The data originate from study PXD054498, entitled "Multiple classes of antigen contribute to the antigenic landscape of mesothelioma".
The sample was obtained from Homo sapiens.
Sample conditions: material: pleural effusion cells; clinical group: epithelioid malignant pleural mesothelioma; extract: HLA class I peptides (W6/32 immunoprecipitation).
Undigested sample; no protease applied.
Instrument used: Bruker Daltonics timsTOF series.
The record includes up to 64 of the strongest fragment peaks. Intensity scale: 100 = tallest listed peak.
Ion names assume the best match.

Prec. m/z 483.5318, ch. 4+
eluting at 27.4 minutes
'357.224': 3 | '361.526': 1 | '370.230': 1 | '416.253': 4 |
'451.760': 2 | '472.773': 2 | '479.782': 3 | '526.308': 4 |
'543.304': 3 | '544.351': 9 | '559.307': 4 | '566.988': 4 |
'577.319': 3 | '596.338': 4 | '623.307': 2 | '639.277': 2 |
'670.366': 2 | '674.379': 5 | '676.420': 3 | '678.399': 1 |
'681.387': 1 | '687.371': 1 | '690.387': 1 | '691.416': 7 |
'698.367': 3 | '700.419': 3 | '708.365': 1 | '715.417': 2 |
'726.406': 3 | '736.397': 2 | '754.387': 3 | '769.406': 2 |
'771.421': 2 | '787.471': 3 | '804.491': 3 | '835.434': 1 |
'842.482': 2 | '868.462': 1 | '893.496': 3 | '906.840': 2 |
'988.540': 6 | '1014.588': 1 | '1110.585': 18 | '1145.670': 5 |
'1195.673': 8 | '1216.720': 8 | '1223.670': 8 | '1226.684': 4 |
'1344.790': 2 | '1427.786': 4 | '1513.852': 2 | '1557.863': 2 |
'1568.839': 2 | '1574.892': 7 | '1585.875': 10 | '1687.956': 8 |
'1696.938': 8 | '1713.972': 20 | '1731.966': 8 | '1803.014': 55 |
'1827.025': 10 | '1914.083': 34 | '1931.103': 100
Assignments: 544.351 -> y5, 691.416 -> y6, 804.491 -> y7, 1145.670 -> y10, 1216.720 -> y11, 1574.892 -> y14, 357.224 -> b3, 559.307 -> b5, 1557.863 -> b14, 1713.972 -> b15, 674.379 -> y6-NH3, 787.471 -> y7-NH3, 1014.588 -> y9-NH3, 678.399 -> y12-NH3(2+), 1827.025 -> y16-NH3, 698.367 -> b6-NH3, 769.406 -> b7-NH3, 1110.585 -> b10-NH3, 1223.670 -> b11-NH3, 1427.786 -> b13-NH3, 1696.938 -> b15-NH3, 1931.103 -> precursor
Assignment: SLRMARANARLFGIRAK [99%]
Molecular formula: C83H147N31O20S
Theoretical neutral mass: 1930.1159 Da
Precursor error: -9.2 ppm
Intensity explained: 53%
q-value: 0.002
Protein: Large ribosomal subunit protein eL13 (RPL13, P26373)
Position in protein: 181-197